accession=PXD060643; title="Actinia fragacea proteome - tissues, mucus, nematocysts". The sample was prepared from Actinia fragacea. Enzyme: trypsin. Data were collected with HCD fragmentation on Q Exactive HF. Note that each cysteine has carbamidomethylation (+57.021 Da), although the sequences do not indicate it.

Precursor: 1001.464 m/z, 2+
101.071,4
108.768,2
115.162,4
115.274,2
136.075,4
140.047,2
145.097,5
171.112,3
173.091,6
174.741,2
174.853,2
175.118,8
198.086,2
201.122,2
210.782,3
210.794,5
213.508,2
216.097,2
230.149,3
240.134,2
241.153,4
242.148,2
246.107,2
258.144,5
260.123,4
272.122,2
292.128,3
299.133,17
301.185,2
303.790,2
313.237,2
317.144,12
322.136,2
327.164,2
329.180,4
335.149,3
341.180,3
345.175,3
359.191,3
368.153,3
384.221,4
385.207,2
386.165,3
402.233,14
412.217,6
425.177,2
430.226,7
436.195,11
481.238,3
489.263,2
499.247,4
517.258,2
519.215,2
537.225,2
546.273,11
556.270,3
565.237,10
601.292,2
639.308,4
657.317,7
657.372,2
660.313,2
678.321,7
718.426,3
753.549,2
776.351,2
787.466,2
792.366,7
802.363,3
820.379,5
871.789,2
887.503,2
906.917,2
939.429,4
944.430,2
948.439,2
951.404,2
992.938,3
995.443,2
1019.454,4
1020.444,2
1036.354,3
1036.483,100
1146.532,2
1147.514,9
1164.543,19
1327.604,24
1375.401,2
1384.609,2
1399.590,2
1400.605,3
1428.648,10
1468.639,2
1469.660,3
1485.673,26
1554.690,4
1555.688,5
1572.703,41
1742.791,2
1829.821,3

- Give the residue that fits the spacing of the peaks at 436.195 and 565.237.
  The step is 129.042; glutamate (E) has residue mass 129.043 and matches it.

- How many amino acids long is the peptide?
  18 amino acid residues.

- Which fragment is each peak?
  * 101.071 = imm(Q)
* 136.075 = imm(Y)
* 145.097 = a2
* 171.112 = int. GI
* 173.091 = b2
* 175.118 = y1
* 198.086 = int. ASG-H2O
* 201.122 = int. IS
* 216.097 = int. ASG
* 240.134 = int. SGI-H2O
* 246.107 = int. SGT
* 258.144 = int. SGI
* 260.123 = b3
* 292.128 = int. YQ
* 299.133 = b4-H2O
* 317.144 = b4
* 322.136 = int. GTY
* 329.180 = int. ASGI
* 335.149 = y2
* 345.175 = int. SGIS
* 359.191 = int. ISGT
* 402.233 = a5
* 412.217 = b5-H2O
* 430.226 = b5
* 436.195 = y3
* 489.263 = a6
* 499.247 = b6-H2O
* 517.258 = b6
* 556.270 = b7-H2O
* 565.237 = y4
* 601.292 = int. PFNLE
* 657.317 = b8-H2O
* 660.313 = y5-H2O
* 678.321 = y5
* 792.366 = y6
* 820.379 = b9-H2O
* 906.917 = y16-NH3++
* 939.429 = y7
* 948.439 = b10-H2O
* 1019.454 = y8-NH3
* 1036.483 = y8
* 1146.532 = y9-H2O
* 1147.514 = y9-NH3
* 1164.543 = y9
* 1327.604 = y10
* 1428.648 = y11
* 1468.639 = y12-NH3
* 1485.673 = y12
* 1554.690 = y13-H2O
* 1555.688 = y13-NH3
* 1572.703 = y13

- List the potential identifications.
  TASGISGTYQPFNLETCR
Assignment confidence: 0.99

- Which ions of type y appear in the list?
  y1, y2, y3, y4, y5, y6, y7, y8, y9, y10, y11, y12 and y13.

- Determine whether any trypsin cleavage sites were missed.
  No site was missed.

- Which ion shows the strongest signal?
  m/z 1036.483, ion y8, the last 8 residues (PFNLETCR), charge 1+.